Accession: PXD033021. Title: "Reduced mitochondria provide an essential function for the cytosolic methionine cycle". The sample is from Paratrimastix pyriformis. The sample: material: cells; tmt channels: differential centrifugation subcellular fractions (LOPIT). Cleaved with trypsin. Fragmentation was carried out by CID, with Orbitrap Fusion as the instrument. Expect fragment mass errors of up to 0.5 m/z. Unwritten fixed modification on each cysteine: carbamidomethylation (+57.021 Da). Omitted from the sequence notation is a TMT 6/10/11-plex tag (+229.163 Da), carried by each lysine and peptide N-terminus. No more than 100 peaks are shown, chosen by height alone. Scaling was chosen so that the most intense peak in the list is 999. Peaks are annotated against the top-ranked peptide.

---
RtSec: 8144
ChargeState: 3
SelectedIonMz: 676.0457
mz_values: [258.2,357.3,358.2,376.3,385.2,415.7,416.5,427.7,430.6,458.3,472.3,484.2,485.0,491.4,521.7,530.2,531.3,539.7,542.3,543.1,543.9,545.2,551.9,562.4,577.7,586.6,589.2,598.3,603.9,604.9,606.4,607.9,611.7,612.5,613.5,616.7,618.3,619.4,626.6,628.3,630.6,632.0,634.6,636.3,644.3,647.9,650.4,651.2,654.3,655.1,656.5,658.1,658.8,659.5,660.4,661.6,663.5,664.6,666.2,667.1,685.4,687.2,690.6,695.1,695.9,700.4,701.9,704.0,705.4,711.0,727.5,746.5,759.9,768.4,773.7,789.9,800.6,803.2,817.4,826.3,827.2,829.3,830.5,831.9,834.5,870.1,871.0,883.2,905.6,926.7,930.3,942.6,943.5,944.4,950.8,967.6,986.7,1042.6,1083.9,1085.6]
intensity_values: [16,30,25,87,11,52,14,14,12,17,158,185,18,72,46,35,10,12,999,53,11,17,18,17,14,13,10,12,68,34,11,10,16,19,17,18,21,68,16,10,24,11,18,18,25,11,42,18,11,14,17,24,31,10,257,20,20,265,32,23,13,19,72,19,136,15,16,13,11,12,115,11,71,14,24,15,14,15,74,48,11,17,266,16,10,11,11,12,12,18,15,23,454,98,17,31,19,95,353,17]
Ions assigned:
- 727.5: y7
- 1083.9: y10
- 542.3: y10++
- 644.3: b4
- 830.5: b6
- 943.5: b7
- 472.3: b7++
- 650.4: b10++
- 944.4: b7 isotope
Top hit: EATIEGIPCVPSLAALR
Posterior probability: 99%
Monoisotopic mass: 2025.1132 Da
Matched intensity: 46%
Bond coverage: 4 of 16
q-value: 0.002
Neutral mass: 2025.115 Da
Residues the ladder does not order: E1-I4, E5-G6, P8-V10, P11-R17